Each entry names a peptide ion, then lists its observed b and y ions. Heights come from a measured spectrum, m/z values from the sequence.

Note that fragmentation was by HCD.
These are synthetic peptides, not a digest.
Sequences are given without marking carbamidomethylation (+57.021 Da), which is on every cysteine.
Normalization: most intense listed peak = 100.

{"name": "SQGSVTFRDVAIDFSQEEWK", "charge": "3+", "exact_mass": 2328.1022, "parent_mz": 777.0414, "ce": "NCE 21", "peakList": [[147.113, 10, "y1"], [216.098, 48, "b2"], [273.119, 10, "b3"], [333.192, 10, "y2"], [539.270, 14, "b10++"], [574.788, 29, "b11++"], [591.277, 14, "y4"], [631.330, 19, "b12++"], [688.844, 24, "b13++"], [719.336, 10, "y5"], [762.378, 14, "b14++"], [806.368, 29, "y6"], [885.428, 10, "y14++"], [935.952, 19, "y15++"], [953.436, 24, "y7"], [985.486, 14, "y16++"], [1029.002, 10, "y17++"], [1057.513, 100, "y18++"], [1068.463, 38, "y8"], [1148.569, 14, "b11"], [1181.547, 14, "y9"], [1252.584, 10, "y10"]]}

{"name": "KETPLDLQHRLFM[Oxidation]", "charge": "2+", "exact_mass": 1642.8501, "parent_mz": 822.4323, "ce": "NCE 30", "peakList": [[166.053, 24, "y1"], [258.145, 29, "b2"], [313.122, 12, "y2"], [359.193, 82, "b3"], [538.271, 12, "y8++"], [569.329, 12, "b5"], [582.307, 24, "y4"], [594.813, 6, "y9++"], [609.833, 12, "b10++"], [643.340, 94, "y10++"], [666.375, 24, "b11++"], [684.356, 41, "b6"], [693.864, 100, "y11++"], [719.366, 41, "y5"], [739.909, 47, "b12++"], [758.385, 24, "y12++"], [797.440, 6, "b7"], [847.424, 29, "y6"], [925.499, 12, "b8"], [960.508, 59, "y7"], [1062.558, 6, "b9"], [1075.535, 29, "y8"], [1188.619, 12, "y9"], [1285.672, 76, "y10"], [1386.720, 6, "y11"]]}

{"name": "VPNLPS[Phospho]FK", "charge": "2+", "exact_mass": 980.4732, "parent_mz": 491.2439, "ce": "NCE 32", "peakList": [[147.113, 100, "y1"], [197.128, 43, "b2"], [294.181, 34, "y2"], [311.171, 13, "b3"], [424.255, 14, "b4"], [441.710, 16, "y7++"], [558.232, 20, "y4"], [882.412, 25, "y7"]]}

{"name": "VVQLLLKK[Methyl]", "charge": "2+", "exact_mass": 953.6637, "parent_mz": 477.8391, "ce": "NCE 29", "peakList": [[161.128, 11, "y1"], [199.144, 44, "b2"], [289.223, 12, "y2"], [327.203, 26, "b3"], [378.771, 35, "y6++"], [402.307, 12, "y3"], [428.305, 48, "y7++"], [440.287, 5, "b4"], [515.392, 26, "y4"], [553.371, 3, "b5"], [628.476, 55, "y5"], [756.534, 100, "y6"], [855.603, 18, "y7"]]}

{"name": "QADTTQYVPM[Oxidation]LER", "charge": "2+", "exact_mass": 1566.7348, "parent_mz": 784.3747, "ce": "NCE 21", "peakList": [[175.119, 2, "y1"], [200.103, 5, "b2"], [304.162, 3, "y2"], [315.130, 4, "b3"], [416.178, 5, "b4"], [417.246, 2, "y3"], [517.225, 5, "b5"], [564.281, 1, "y4"], [576.790, 2, "y9++"], [645.284, 8, "b6"], [661.334, 100, "y5"], [760.402, 27, "y6"], [808.347, 9, "b7"], [907.416, 28, "b8"], [923.466, 27, "y7"], [1051.524, 14, "y8"], [1152.572, 9, "y9"], [1253.620, 4, "y10"], [1368.646, 5, "y11"], [1393.630, 1, "b12"]]}

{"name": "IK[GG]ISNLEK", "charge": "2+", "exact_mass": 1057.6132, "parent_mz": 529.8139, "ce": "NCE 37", "peakList": [[147.113, 32, "y1"], [276.155, 21, "y2"], [356.229, 17, "b2"], [389.239, 13, "y3"], [469.313, 8, "b3"], [473.272, 12, "y7++"], [503.282, 12, "y4"], [556.345, 3, "b4"], [590.314, 60, "y5"], [670.388, 20, "b5"], [703.398, 100, "y6"], [783.472, 6, "b6"], [912.515, 1, "b7"], [945.536, 36, "y7"]]}

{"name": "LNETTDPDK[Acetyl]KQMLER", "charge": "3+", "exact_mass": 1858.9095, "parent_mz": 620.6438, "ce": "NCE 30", "peakList": [[175.119, 5, "y1"], [228.134, 22, "b2"], [304.162, 3, "y2"], [357.177, 6, "b3"], [417.246, 4, "y3"], [487.776, 19, "y7++"], [545.290, 2, "y8++"], [548.286, 7, "y4"], [593.816, 100, "y9++"], [651.330, 12, "y10++"], [676.345, 13, "y5"], [701.853, 23, "y11++"], [752.377, 30, "y12++"], [804.440, 8, "y6"], [816.898, 33, "y13++"], [873.920, 25, "y14++"], [974.545, 5, "y7"], [1089.572, 3, "y8"], [1186.625, 13, "y9"], [1301.652, 1, "y10"]]}

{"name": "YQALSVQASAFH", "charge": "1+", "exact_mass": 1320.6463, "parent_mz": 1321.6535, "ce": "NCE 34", "peakList": [[156.077, 96, "y1"], [292.129, 85, "b2"], [303.145, 56, "y2"], [363.166, 100, "b3"], [374.182, 23, "y3"], [461.214, 41, "y4"], [476.250, 17, "b4"], [532.251, 36, "y5"], [563.282, 13, "b5"], [660.310, 19, "y6"], [662.351, 8, "b6"], [759.378, 12, "y7"], [790.409, 4, "b7"], [846.410, 15, "y8"], [861.446, 7, "b8"], [959.495, 5, "y9"], [1030.532, 7, "y10"]]}

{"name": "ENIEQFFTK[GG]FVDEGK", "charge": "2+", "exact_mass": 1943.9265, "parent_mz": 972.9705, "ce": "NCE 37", "peakList": [[147.113, 8, "y1"], [204.134, 37, "y2"], [244.093, 100, "b2"], [333.177, 21, "y3"], [357.177, 21, "b3"], [448.204, 47, "y4"], [486.219, 7, "b4"], [519.267, 2, "y8++"], [547.272, 30, "y5"], [614.278, 4, "b5"], [694.341, 48, "y6"], [749.372, 2, "b11++"], [761.346, 3, "b6"], [936.479, 17, "y7"], [1037.526, 22, "y8"], [1184.595, 20, "y9"], [1331.663, 11, "y10"], [1459.722, 2, "y11"], [1588.764, 3, "y12"]]}

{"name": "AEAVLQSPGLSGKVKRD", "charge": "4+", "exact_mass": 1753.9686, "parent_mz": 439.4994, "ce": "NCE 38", "peakList": [[134.045, 6, "y1"], [201.087, 77, "b2"], [259.158, 2, "y4++"], [272.124, 84, "b3"], [290.146, 10, "y2"], [323.206, 6, "y5++"], [351.716, 10, "y6++"], [352.877, 23, "y10+++"], [371.193, 47, "b4"], [395.233, 42, "y7++"], [418.241, 24, "y3"], [451.775, 18, "y8++"], [480.285, 76, "y9++"], [484.277, 17, "b5"], [517.309, 35, "y4"], [528.812, 100, "y10++"], [572.328, 31, "y11++"], [612.335, 2, "b6"], [619.841, 2, "b13++"], [645.404, 11, "y5"], [702.426, 41, "y6"], [789.458, 85, "y7"], [902.542, 15, "y8"], [959.563, 34, "y9"], [1056.616, 14, "y10"], [1143.648, 4, "y11"]]}

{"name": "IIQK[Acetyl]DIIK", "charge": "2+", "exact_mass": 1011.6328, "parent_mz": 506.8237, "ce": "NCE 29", "peakList": [[147.113, 8, "y1"], [227.175, 22, "b2"], [260.197, 5, "y2"], [355.234, 2, "b3"], [373.281, 3, "y3"], [393.740, 9, "y6++"], [450.282, 18, "y7++"], [488.308, 7, "y4"], [640.366, 9, "b5"], [658.413, 26, "y5"], [753.451, 3, "b6"], [786.472, 100, "y6"], [899.556, 26, "y7"]]}